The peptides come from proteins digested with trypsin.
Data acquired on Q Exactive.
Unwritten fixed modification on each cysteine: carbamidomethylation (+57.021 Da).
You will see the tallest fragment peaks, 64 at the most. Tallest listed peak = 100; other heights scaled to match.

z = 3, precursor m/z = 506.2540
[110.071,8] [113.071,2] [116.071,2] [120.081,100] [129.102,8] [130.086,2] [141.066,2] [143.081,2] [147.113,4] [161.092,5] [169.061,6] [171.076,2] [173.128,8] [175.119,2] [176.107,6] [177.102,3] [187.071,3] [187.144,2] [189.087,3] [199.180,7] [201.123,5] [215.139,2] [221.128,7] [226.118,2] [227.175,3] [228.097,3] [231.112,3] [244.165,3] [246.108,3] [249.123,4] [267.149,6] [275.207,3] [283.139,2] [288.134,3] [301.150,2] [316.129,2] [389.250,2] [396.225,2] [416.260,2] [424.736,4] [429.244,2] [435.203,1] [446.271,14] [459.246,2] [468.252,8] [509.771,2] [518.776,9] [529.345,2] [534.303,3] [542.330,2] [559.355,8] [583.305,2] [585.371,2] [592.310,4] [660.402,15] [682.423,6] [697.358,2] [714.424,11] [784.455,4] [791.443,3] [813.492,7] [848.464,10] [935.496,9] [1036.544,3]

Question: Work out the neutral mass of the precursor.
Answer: 1515.740 Da. Working: subtract the proton mass 1.00728 from the m/z, then multiply by 3.

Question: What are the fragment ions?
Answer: 147.11 [y1 +K] | 275.21 [y2 +K] | 389.25 [y3 +N] | 446.27 [y4 +G] | 559.36 [y5 +L] | 660.40 [y6 +T] | 791.44 [y7 +M] | 396.23 [y7++] | 848.46 [y8 +G] | 424.74 [y8++] | 935.50 [y9 +S] | 468.25 [y9++] | 1036.54 [y10 +T] | 518.78 [y10++] | 592.31 [y11++ +F] | 187.07 [b2 +EG] | 129.10 [y1-H2O] | 130.09 [y1-NH3] | 429.24 [y4-NH3] | 542.33 [y5-NH3] | 459.25 [y9-H2O++] | 509.77 [y10-H2O++] | 583.31 [y11-H2O++] | 169.06 [b2-H2O] | 316.13 [b3-H2O] | 161.09 [TS-CO internal] | 171.08 [TS-H2O internal] | 187.14 [TL-CO internal] | 189.09 [TS internal] | 215.14 [TL internal] | 221.13 [FT-CO internal] | 228.10 [TSG-H2O internal] | 231.11 [FT-H2O internal] | 246.11 [TSG internal] | 249.12 [FT internal] | 120.08 [Imm-F]

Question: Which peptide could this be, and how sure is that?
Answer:
#1 EGFFTSGMTLGNKK (confidence 0.99)